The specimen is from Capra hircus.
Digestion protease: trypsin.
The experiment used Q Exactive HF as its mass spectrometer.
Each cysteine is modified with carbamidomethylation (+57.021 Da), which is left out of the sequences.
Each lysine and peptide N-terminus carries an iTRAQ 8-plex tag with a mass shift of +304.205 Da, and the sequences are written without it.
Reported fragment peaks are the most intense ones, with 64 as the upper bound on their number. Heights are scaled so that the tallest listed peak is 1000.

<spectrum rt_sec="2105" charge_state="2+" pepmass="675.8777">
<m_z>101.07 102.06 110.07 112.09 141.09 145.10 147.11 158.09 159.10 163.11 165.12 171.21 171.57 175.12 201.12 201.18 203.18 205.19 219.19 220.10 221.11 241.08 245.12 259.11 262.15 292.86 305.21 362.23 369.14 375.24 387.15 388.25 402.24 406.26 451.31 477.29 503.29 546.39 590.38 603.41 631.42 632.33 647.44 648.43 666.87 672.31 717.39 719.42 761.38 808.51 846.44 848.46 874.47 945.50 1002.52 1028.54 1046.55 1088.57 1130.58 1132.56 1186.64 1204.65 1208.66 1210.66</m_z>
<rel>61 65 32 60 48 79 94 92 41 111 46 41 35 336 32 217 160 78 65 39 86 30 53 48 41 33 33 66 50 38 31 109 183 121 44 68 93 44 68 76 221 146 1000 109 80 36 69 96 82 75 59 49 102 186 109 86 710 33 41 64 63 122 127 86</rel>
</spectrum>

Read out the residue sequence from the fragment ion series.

In neutral form, the 2+ precursor at m/z 675.8777 has a mass of 1349.741 Da.

Reading from the C-terminal end, the y series starts at water plus a proton (19.018):
y1 175.12: +156.10 = R
y2 262.15: +87.03 = S
y3 375.24: +113.09 = L/I
y4 503.29: +128.05 = Q
y5 632.33: +129.04 = E
y6 761.38: +129.05 = E
y7 874.47: +113.09 = L/I
y8 945.50: +71.03 = A
Subtract the last y ion from the whole peptide (MH+): 405.25 = T with the terminal +304.21

b ions: N-terminus first, starting mass one proton (1.007):
b1 406.26: +405.25 = T with the terminal +304.21
b2 477.29: +71.03 = A
b3 590.38: +113.09 = L/I
b4 719.42: +129.04 = E
b5 848.46: +129.04 = E

We match the spectrum to TALEEQLSR, calculated mass 1349.746 Da. The masses do not tell L from I, so that choice is not read from the ladders.

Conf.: 0.99
Annotation: {"y1": 175.12, "y2": 262.15, "y3": 375.24, "y4": 503.29, "y5": 632.33, "y6": 761.38, "y7": 874.47, "y8": 945.50, "b1": 406.26, "b2": 477.29, "b3": 590.38, "b4": 719.42, "b5": 848.46, "y1-NH3": 158.09, "y2-NH3": 245.12, "precursor-H2O^2": 666.87, "int. EEQ-H2O": 369.14, "int. EEQ": 387.15, "immonium Q": 101.07, "immonium E": 102.06, "immonium R-NH3": 112.09, "cleaved tag": 305.21}